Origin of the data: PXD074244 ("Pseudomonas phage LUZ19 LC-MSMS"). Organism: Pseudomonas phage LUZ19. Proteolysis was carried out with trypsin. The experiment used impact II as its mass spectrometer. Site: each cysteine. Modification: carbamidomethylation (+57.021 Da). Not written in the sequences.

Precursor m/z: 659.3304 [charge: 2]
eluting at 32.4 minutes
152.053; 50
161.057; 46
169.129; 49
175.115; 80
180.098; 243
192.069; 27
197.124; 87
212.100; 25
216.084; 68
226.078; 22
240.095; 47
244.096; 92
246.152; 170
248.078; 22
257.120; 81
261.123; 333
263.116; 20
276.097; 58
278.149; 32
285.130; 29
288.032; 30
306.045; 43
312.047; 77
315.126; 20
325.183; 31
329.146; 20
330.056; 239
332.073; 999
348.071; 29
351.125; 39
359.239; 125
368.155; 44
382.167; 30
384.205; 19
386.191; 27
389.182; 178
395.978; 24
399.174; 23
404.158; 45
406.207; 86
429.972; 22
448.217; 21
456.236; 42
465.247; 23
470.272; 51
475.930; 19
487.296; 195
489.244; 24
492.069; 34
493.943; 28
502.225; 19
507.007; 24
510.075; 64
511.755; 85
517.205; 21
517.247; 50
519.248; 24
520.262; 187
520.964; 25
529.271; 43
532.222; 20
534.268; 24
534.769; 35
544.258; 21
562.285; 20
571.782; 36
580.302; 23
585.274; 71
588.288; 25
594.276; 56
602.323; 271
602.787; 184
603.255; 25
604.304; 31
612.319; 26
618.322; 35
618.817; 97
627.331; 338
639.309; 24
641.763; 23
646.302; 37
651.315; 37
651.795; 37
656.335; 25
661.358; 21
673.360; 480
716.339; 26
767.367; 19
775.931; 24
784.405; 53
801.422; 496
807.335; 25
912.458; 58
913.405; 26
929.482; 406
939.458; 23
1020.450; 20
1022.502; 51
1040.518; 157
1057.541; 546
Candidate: LM(+15.99)QQQADQLAR (confidence 0.99)
PTMs: oxidation on M2 | Bond coverage: 9 of 10 | Protein match: Uncharacterized protein gp29 (gp29, A9J7B2) | Protein positions: 35-45 | Organism: Pseudomonas phage
Annotated peaks: y9 1057.541, y7 801.422, y6 673.360, y8 929.482, p-CH4SO^2+ 627.331, b2 261.123, y5 602.323, y4 487.296, y9-H2O^2+ 520.262, y10^2+ 602.787, b3 389.182, y2 246.152, y9-NH3 1040.518, y3 359.239, y8-NH3 912.458, y10-NH3^2+ 594.276, y7-NH3 784.405, y4-NH3 470.272, b4 517.247, int M(+15.99)QQ 404.158, y9^2+ 529.271, y8-H2O^2+ 456.236, b6 716.339, y6-NH3 656.335, a4 489.244, y8^2+ 465.247, b7-CH4SO 767.367